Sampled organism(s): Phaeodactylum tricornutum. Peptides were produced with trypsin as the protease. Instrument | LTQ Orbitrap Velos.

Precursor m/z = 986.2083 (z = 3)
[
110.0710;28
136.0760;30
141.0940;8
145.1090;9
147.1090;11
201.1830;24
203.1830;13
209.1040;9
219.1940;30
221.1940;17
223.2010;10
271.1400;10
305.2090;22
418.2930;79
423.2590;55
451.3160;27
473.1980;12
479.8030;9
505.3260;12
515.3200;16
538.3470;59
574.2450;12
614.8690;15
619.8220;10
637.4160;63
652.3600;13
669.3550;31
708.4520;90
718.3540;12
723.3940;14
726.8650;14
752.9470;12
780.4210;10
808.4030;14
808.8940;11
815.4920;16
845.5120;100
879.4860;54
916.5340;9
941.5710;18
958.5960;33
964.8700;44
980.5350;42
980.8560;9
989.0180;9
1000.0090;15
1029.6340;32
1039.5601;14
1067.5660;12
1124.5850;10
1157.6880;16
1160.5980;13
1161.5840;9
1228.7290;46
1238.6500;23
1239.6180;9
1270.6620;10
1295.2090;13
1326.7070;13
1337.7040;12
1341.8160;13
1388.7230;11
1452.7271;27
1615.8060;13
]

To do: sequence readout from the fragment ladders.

With a charge of 3+, the precursor at m/z 986.2083 amounts to 2955.603 Da as a neutral molecule.

The y-ion series, read from the C-terminus, with a start of 19.018 (water plus a proton):
y1 451.3160: +432.2982 = K(+304.21)
y2 538.3470: +87.0310 = S
y3 637.4160: +99.0690 = V
y4 708.4520: +71.0360 = A
y5 845.5120: +137.0600 = H
y6 958.5960: +113.0840 = L/I
y7 1029.6340: +71.0380 = A
y8 1157.6880: +128.0540 = Q
y9 1228.7290: +71.0410 = A
y10 1341.8160: +113.0870 = L/I
Taking the last y ion from MH+ leaves 1614.79 = a stretch of undetermined residues

Series: b; read from: N-terminus; start: a proton (1.007):
b1 418.2930: +417.2857 = L/I with the terminal +304.21
b2 505.3260: +87.0330 = S
b3 652.3600: +147.0340 = M(+15.99)
b4 723.3940: +71.0340 = A
b5 780.4210: +57.0270 = G
b6 879.4860: +99.0650 = V
b7 980.5350: +101.0490 = T
b8 1067.5660: +87.0310 = S
b9 1124.5850: +57.0190 = G
b11 1337.7040: +213.1190 = possibly G + R, or N + V
b12 1452.7271: +115.0231 = D
b13 1615.8060: +163.0789 = Y

From these steps alone: (+304.21)-LSM(+15.99)AGVTSG<213.1190>DYLAQALHAVSK(+304.21). L = Leu or Ile.

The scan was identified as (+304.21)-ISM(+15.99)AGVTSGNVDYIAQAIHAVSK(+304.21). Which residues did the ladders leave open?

The gap of 213.1190 is NV, calculated 213.111.
The peptide's calculated mass is 2955.595 Da.

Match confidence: very high
Assigned peaks: 845.5120 = y(5), 708.4520 = y(4), 418.2930 = b(1), 637.4160 = y(3), 538.3470 = y(2), 423.2590 = y(5)++, 879.4860 = b(6), 1228.7290 = y(9), 964.8700 = p-CH4SO+++, 980.5350 = b(7), 958.5960 = y(6), 1029.6340 = y(7), 136.0760 = Imm-Y, 110.0710 = Imm-H, 1452.7271 = b(12), 451.3160 = y(1), 305.2090 = whole tag, 941.5710 = y(6)-NH3, 815.4920 = b(6)-CH4SO, 515.3200 = y(7)++, 1157.6880 = y(8), 614.8690 = y(9)++, 723.3940 = b(4), 1039.5601 = y(17)++, 652.3600 = b(3), 1160.5980 = b(20)++, 1341.8160 = y(10), 1615.8060 = b(13), 752.9470 = y(11)++, 1067.5660 = b(8), 1337.7040 = b(11), 505.3260 = b(2), 1388.7230 = b(12)-CH4SO, 780.4210 = b(5), 271.1400 = int. GNV, 1124.5850 = b(9), 479.8030 = y(6)++, 916.5340 = b(7)-CH4SO, 209.1040 = int. HA